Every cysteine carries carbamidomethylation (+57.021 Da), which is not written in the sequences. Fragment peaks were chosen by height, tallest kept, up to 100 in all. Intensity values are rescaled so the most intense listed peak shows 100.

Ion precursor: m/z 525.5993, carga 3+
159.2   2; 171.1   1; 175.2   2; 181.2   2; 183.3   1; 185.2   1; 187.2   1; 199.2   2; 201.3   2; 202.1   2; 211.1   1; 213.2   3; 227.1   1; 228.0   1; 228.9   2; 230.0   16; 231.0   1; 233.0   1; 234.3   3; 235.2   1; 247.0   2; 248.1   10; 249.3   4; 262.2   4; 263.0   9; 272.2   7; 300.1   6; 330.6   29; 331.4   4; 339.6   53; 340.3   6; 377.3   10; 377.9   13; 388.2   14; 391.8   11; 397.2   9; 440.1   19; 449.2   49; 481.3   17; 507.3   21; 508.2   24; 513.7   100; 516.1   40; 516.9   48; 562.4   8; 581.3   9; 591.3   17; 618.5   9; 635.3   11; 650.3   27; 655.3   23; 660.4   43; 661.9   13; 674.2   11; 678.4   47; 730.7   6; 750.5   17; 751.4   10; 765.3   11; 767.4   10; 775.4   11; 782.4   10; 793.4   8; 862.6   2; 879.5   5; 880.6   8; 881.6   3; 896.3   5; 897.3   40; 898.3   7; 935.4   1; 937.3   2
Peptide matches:
- DK[Label:2H(4)]WSNFDPTGLER[Label:13C(6)], probability 99%
Formula: C63[13C]6H97[2H]4N19O23 | Precursor error: -0.6 ppm | Matched intensity: 35% | Bond coverage: 7 of 12 | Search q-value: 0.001 | Precursor neutral mass: 1573.776 Da
Peak identities: y1 (181.2); b2-H2O (230.0); b2 (248.1); y6++ (339.6); y7-H2O++ (388.2); b6++ (391.8); y7++ (397.2); b7-H2O++ (440.1); b7++ (449.2); y10-H2O++ (562.4); y5 (581.3); b5 (635.3); y6 (678.4); y12++ (730.7); b6 (782.4); y7 (793.4); b7 (897.3); b7 isotope (898.3)

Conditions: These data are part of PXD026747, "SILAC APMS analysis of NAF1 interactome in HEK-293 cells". The sample originates from Homo sapiens. Experimental condition: strain: Flp-In T-REx 293; material: cells; time: 3 h induction. Proteolysis was carried out with trypsin. The instrument in this experiment was LTQ Orbitrap Elite. Fragment tolerance: 0.5 m/z.